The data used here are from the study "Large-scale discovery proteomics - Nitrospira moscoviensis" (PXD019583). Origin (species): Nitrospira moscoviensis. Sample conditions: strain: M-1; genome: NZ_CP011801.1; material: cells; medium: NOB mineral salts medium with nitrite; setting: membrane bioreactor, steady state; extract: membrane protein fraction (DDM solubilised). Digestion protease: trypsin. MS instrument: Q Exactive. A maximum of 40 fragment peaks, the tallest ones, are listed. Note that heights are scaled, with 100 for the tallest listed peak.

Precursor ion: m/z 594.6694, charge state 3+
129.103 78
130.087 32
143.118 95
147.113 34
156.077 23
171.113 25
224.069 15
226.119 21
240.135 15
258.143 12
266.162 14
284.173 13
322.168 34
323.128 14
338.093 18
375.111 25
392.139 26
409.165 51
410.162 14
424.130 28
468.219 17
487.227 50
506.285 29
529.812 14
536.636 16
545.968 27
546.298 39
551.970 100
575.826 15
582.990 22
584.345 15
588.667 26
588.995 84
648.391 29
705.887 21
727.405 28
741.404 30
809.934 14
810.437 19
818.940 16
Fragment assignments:
* 147.113 = y(1)
* 284.173 = y(2)
* 648.391 = y(11) 2+
* 487.227 = b(4)
* 322.168 = b(5) 2+
* 506.285 = b(9) 2+
* 584.345 = b(10) 2+
* 129.103 = y(1)-H2O
* 130.087 = y(1)-NH3
* 266.162 = y(2)-H2O
* 575.826 = b(10)-NH3 2+
* 705.887 = b(12)-NH3 2+
* 741.404 = b(13)-NH3 2+
* 809.934 = b(14)-NH3 2+
* 588.667 = precursor-H2O 3+
* 588.995 = precursor-NH3 3+
* 810.437 = b(14)-NH3 2+ isotope
Candidate: RSQDRILAARPYAHK - good, 90%
Formula: C77H128N28O21
Explained intensity: 45%
Cleavages seen: 6 of 14
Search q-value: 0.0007
Organism: Nitrospira moscoviensis
Observed mass: 1780.986 Da
Order not fixed by the main ion series: R1-D4, I6-A9, P11-A13